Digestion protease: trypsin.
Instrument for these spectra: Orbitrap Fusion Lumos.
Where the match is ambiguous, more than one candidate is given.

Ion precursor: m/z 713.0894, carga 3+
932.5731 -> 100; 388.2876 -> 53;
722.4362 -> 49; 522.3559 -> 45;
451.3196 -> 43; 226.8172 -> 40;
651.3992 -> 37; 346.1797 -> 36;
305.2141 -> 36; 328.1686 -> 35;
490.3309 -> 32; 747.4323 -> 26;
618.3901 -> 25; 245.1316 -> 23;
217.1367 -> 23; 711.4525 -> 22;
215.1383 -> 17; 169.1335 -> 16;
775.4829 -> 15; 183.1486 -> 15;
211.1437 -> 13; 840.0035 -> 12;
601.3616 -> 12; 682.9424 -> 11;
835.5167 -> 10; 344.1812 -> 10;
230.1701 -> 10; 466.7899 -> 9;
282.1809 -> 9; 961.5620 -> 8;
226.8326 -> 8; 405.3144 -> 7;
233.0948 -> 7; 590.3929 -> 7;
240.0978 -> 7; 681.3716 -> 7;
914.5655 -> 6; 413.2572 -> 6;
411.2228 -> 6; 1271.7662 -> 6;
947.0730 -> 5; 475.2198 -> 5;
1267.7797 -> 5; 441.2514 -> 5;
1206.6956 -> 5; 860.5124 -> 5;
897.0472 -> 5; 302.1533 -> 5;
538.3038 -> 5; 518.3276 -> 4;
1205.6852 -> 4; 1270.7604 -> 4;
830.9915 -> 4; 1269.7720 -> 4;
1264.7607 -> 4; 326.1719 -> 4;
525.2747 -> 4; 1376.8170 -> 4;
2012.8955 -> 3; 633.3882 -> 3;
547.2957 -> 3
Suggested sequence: LMTLEQGK[TMTpro]PLAEAK[TMTpro]
P(correct): 99%
Modified residues: a TMTpro tag on K8 and a TMTpro tag on K14 | Molecular formula: C83[13C]14H167N19[15N]4O27S | Mass error: -0.5 ppm | Explained intensity: 75% | Precursor neutral mass: 2136.246 Da
Fragment matches: 451.32 [y1+]; 522.36 [y2+]; 651.40 [y3+]; 722.44 [y4+]; 835.52 [y5+]; 932.57 [y6+]; 466.79 [y6++]; 682.94 [y7++]; 711.45 [y8++]; 775.48 [y9++]; 840.00 [y10++]; 947.07 [y12++]; 245.13 [b2+]; 346.18 [b3+]; 1205.69 [b8+]; 633.39 [y3-H2O+]; 914.57 [y6-H2O+]; 830.99 [y10-H2O++]; 328.17 [b3-H2O+]; 441.25 [b4-H2O+]; 217.14 [a2+]; 183.15 [internal PL-CO]; 211.14 [internal PL]; 215.14 [internal TL]; 233.09 [internal MT]; 282.18 [internal PLA]; 326.17 [internal TLE-H2O]; 344.18 [internal TLE]; 411.22 [internal PLAE]; 475.22 [internal MTLE]; 490.33 [internal GK[TMTpro]]; 618.39 [internal QGK[TMTpro]]; 747.43 [internal EQGK[TMTpro]]; 305.21 [intact tag]; 1206.70 [b8+ isotope]